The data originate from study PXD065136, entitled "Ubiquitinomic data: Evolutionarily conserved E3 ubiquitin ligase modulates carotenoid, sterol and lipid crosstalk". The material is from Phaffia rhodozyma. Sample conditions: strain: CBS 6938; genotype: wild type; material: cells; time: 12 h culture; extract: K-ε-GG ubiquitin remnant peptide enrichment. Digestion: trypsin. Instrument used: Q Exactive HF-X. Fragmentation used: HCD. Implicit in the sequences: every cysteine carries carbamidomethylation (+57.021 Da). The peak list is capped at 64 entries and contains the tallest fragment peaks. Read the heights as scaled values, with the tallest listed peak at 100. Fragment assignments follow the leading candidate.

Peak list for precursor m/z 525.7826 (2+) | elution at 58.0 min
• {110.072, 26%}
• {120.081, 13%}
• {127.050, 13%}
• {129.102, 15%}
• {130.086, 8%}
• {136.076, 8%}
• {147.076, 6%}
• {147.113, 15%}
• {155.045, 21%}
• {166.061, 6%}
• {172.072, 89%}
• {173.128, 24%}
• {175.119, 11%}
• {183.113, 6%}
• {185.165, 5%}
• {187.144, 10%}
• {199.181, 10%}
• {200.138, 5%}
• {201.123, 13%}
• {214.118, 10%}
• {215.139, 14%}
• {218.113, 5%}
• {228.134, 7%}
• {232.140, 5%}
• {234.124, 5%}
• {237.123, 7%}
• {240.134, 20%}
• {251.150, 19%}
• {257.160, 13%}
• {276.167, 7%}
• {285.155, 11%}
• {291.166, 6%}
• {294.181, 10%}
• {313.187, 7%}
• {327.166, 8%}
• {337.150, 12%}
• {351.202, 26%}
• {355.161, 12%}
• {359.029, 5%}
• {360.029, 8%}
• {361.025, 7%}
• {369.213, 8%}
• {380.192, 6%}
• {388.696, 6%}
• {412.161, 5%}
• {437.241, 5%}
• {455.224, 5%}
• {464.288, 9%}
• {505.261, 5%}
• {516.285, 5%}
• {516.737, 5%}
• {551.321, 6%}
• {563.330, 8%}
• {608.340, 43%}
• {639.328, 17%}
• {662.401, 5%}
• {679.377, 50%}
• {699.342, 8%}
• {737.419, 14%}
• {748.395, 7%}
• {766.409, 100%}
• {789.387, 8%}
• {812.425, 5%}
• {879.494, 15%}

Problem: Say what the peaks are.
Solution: 147.113 y1 +K; 294.181 y2 +F; 351.202 y3 +G; 464.288 y4 +L; 551.321 y5 +S; 608.340 y6 +G; 679.377 y7 +A; 766.409 y8 +S; 879.494 y9 +I; 172.072 b2 +GN; 285.155 b3 +I; 129.102 y1-H2O; 130.086 y1-NH3; 748.395 y8-H2O; 155.045 b2-NH3; 355.161 b4-NH3; 257.160 a3; 173.128 internal IS-CO; 183.113 internal IS-H2O; 200.138 internal NI-CO; 201.123 internal IS; 228.134 internal NI; 120.081 imm F

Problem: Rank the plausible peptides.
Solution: GNISAGSLGFK [99%]

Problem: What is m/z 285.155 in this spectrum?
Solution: The annotation at m/z 285.155 is b3, which stands for the first 3 residues (GNI), charge 1+.

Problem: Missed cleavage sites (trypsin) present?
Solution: There are none.

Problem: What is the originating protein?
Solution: Uncharacterized protein (A0A0F7STH3), residues 194 to 204.